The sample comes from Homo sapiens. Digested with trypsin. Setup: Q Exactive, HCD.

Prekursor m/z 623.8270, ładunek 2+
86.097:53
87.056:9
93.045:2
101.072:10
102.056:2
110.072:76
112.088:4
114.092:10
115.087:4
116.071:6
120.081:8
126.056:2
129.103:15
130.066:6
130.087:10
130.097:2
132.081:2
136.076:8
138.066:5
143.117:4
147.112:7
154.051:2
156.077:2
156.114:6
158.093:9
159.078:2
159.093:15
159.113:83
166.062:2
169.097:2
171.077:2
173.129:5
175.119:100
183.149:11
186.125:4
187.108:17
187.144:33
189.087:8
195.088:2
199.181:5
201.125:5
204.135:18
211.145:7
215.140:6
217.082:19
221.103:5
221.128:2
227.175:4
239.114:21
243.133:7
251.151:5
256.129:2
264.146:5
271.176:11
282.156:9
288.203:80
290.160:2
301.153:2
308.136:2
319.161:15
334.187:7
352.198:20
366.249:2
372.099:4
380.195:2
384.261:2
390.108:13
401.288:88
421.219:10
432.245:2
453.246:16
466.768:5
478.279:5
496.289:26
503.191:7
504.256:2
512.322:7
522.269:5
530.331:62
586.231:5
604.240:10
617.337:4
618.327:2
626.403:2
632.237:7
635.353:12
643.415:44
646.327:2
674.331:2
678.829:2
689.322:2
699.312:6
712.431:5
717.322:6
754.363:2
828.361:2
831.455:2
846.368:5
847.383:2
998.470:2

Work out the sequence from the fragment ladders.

Charge 2+ and m/z 623.8270 put the neutral mass of the precursor at 1245.639 Da.

y series read C-terminus first; origin at water plus a proton (19.018):
y1 175.119: +156.101 = R
y2 288.203: +113.084 = L/I
y3 401.288: +113.085 = L/I
y4 530.331: +129.043 = E
y5 643.415: +113.084 = L/I
The whole peptide (MH+) lies 603.23 above the last y ion, matching unidentified residues

b series from the N-terminal end, starting value H+ (1.007):
b2 215.140: +214.133 = maybe L/I + T; order not shown
b3 352.198: +137.058 = H
b4 453.246: +101.048 = T
b5 604.240: +150.994 = C(+47.98)
b6 717.322: +113.082 = L/I
b7 846.368: +129.046 = E
From the final b ion to the full peptide (MH+, water subtracted): 382.27 = unidentified residues

Partial sequence: <gap 214.133>HTC(+47.98)LELLR. Any L could be I.

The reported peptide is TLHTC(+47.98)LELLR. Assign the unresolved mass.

214.133: TL, 214.132 by calculation
Peptide mass: 1245.639 Da (calculated).

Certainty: fairly confident
Peaks accounted for: 175.119 y1; 288.203 y2; 401.288 y3; 530.331 y4; 643.415 y5; 215.140 b2; 352.198 b3; 453.246 b4; 604.240 b5; 717.322 b6; 846.368 b7; 158.093 y1-NH3; 271.176 y2-NH3; 384.261 y3-NH3; 512.322 y4-H2O; 334.187 b3-H2O; 586.231 b5-H2O; 699.312 b6-H2O; 828.361 b7-H2O; 187.144 a2; 199.181 internal LL-CO; 221.103 internal HT-H2O; 227.175 internal LL; 239.114 internal HT; 243.133 internal LE; 251.151 internal LH; 372.099 internal HTC(+47.98)-H2O; 390.108 internal HTC(+47.98); 503.191 internal LHTC(+47.98); 86.097 imm L/I; 102.056 imm E; 110.072 imm H; 112.088 imm R-NH3